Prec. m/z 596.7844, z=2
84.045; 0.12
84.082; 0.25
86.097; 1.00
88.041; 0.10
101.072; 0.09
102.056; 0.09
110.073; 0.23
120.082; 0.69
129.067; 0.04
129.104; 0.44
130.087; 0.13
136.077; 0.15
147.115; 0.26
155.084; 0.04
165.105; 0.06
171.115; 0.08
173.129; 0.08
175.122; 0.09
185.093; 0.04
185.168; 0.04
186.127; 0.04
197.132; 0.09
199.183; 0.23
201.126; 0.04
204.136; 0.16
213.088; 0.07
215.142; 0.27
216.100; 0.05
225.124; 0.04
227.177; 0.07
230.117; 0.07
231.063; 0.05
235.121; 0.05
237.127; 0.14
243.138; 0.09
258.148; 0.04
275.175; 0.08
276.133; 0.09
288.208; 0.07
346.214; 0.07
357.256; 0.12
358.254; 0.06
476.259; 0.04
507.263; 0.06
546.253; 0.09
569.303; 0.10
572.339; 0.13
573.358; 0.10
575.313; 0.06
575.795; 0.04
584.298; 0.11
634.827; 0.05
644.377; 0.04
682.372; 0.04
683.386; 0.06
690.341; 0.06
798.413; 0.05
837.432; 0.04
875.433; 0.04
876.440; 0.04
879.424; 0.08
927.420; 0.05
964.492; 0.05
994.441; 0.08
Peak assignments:
imm L/I	86.097
imm D	88.041
y10++	546.253
y1+	175.122
y8+	879.424
a2+	171.115
y9+	994.441
y4+	476.259
Match: TPDSGC[Carbamidomethyl]VLGMR, probability 75%
Neutral mass: 1191.554 Da

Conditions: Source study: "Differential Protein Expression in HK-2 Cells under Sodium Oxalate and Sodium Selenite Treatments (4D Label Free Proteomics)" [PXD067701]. Species: Homo sapiens. Proteins were proteolysed with trypsin. Mass spectrometer: Q Exactive. Fragmentation method: HCD.